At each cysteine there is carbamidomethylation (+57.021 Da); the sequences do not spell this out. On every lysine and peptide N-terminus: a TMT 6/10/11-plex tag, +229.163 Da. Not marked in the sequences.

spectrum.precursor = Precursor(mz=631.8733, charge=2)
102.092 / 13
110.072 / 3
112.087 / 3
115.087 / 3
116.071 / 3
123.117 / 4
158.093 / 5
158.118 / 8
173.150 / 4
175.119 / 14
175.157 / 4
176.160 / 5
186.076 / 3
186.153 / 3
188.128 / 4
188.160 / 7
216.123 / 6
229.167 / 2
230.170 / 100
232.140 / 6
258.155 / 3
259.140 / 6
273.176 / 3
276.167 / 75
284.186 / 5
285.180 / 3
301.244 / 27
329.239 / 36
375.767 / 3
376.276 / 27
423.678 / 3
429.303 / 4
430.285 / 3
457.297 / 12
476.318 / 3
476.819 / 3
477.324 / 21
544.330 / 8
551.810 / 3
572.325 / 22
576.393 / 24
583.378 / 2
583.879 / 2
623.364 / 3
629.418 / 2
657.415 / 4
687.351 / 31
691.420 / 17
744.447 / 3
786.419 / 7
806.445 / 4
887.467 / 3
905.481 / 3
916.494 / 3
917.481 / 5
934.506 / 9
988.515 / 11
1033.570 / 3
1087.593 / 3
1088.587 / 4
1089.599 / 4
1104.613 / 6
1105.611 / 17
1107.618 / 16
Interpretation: VQDDVTK
Estimated confidence: 99%
PTMs: only the fixed ones
Share of listed intensity explained: 55%
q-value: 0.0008
Stretches of unproven order: none
Labelled peaks:
102.092 / 13 (?)
110.072 / 3 (?)
112.087 / 3 (?)
115.087 / 3 (?)
116.071 / 3 (?)
123.117 / 4 (?)
158.093 / 5 (?)
158.118 / 8 (?)
173.150 / 4 (?)
175.119 / 14 (?)
175.157 / 4 (?)
176.160 / 5 (?)
186.076 / 3 (?)
186.153 / 3 (?)
188.128 / 4 (?)
188.160 / 7 (?)
216.123 / 6 (?)
229.167 / 2 (?)
230.170 / 100 (whole tag)
232.140 / 6 (?)
258.155 / 3 (?)
259.140 / 6 (?)
273.176 / 3 (?)
276.167 / 75 (?)
284.186 / 5 (?)
285.180 / 3 (?)
301.244 / 27 (a1)
329.239 / 36 (b1)
375.767 / 3 (?)
376.276 / 27 (y1)
423.678 / 3 (?)
429.303 / 4 (a2)
430.285 / 3 (?)
457.297 / 12 (b2)
476.318 / 3 (?)
476.819 / 3 (?)
477.324 / 21 (y2)
544.330 / 8 (a3)
551.810 / 3 (?)
572.325 / 22 (b3)
576.393 / 24 (y3)
583.378 / 2 (?)
583.879 / 2 (?)
623.364 / 3 (precursor-17^2)
629.418 / 2 (?)
657.415 / 4 (?)
687.351 / 31 (b4)
691.420 / 17 (y4)
744.447 / 3 (?)
786.419 / 7 (b5)
806.445 / 4 (y5)
887.467 / 3 (b6)
905.481 / 3 (?)
916.494 / 3 (y6-18)
917.481 / 5 (y6-17)
934.506 / 9 (y6)
988.515 / 11 (?)
1033.570 / 3 (?)
1087.593 / 3 (?)
1088.587 / 4 (?)
1089.599 / 4 (?)
1104.613 / 6 (?)
1105.611 / 17 (?)
1107.618 / 16 (?)

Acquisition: This one is from Mus musculus. Experimental condition: strain: C57BL/6 background; material: tibialis anterior muscle; health: mixed: healthy and Duchenne muscular dystrophy models; multiplexed genotypes: wild type, mdx, mdx52 (3 mice each); fraction: IEF fraction 28. Proteolytic enzyme: trypsin. Which instrument and fragmentation? Q Exactive and HCD.